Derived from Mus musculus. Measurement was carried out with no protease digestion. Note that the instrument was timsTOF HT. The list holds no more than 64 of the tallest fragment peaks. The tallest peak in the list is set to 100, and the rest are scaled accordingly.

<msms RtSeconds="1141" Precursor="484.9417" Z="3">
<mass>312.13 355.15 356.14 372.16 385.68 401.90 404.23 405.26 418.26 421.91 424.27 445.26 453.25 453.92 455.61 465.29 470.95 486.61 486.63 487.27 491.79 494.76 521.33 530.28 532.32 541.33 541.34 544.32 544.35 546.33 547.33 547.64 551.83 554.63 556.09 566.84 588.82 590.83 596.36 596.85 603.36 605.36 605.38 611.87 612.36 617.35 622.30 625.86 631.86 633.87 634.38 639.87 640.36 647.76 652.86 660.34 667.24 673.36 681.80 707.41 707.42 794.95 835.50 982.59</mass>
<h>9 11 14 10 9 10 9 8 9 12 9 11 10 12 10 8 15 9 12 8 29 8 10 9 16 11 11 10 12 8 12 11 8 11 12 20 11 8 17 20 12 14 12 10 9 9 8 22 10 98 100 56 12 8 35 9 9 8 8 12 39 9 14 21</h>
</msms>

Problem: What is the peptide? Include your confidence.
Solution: WGQVFKYRKLQ
Estimated confidence: 0.99

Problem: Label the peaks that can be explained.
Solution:
- 634.38: y10^2 13C
- 633.87: y10^2
- 707.42: y5
- 491.79: y7^2
- 982.59: y7
- 596.85: y9-17^2
- 835.50: y6
- 605.36: y9^2
- 544.35: y4
- 588.82: b9-17^2
- 541.33: y8^2
- 355.15: b3-17
- 372.16: b3
- 418.26: y6^2